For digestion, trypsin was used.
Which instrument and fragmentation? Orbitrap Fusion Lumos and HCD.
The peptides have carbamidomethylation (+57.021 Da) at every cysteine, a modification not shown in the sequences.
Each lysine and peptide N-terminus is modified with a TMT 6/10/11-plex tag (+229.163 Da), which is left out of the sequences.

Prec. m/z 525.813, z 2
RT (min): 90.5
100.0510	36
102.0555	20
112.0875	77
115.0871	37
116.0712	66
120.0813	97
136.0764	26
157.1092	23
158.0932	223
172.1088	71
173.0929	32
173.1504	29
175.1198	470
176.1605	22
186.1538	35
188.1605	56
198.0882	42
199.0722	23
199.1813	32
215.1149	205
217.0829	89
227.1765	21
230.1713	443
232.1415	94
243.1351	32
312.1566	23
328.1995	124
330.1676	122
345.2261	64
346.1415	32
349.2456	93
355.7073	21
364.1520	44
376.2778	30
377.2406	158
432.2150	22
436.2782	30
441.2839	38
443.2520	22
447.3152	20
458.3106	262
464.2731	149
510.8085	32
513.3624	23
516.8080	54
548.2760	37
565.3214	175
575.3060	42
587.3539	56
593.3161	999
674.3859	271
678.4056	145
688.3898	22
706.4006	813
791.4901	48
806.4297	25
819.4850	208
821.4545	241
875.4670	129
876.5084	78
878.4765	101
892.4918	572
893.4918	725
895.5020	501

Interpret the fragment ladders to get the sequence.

The precursor is at m/z 525.813, its charge is 2+, and its neutral mass is 1049.611 Da.

y series, read from the C-terminus, beginning at water plus a proton (19.018):
y1 175.1198: +156.1020 = R
y2 232.1415: +57.0217 = G
y3 345.2261: +113.0846 = L/I
y4 458.3106: +113.0845 = L/I
y5 587.3539: +129.0433 = E
y6 674.3859: +87.0320 = S
Taking the last y ion from MH+ leaves 376.23 = F with the terminal +229.16

The b ions, taken from the N-terminus, build up from a proton (1.007):
b1 377.2406: +376.2333 = F with the terminal +229.16
b2 464.2731: +87.0325 = S
b3 593.3161: +129.0430 = E
b4 706.4006: +113.0845 = L/I
b5 819.4850: +113.0844 = L/I
b6 876.5084: +57.0234 = G
Going from the last b ion to the whole peptide (MH+ minus water): 156.10 = R

For the matched peptide, FSELLGR, the calculated mass is 1049.607 Da. Caveat: nothing in these steps tells L from I.

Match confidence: near certain, 99%
Interpreted peaks:
immonium E	102.06
immonium R-NH3	112.09
immonium F	120.08
y_1-H2O	157.11
y_1-NH3	158.09
y_1	175.12
int SE-H2O	199.07
int LL-CO	199.18
y_2-NH3	215.11
int SE	217.08
int LL	227.18
whole tag	230.17
y_2	232.14
int EL	243.14
int SEL-H2O	312.16
y_3-NH3	328.20
int SEL	330.17
y_3	345.23
a_1	349.25
b_1	377.24
a_2	436.28
y_4-NH3	441.28
int SELL	443.25
y_4	458.31
b_2	464.27
parent-H2O++	516.81
a_3	565.32
b_3-H2O	575.31
y_5	587.35
b_3	593.32
y_6	674.39
a_4	678.41
b_4-H2O	688.39
b_4	706.40
a_5	791.49
b_5	819.49
b_6	876.51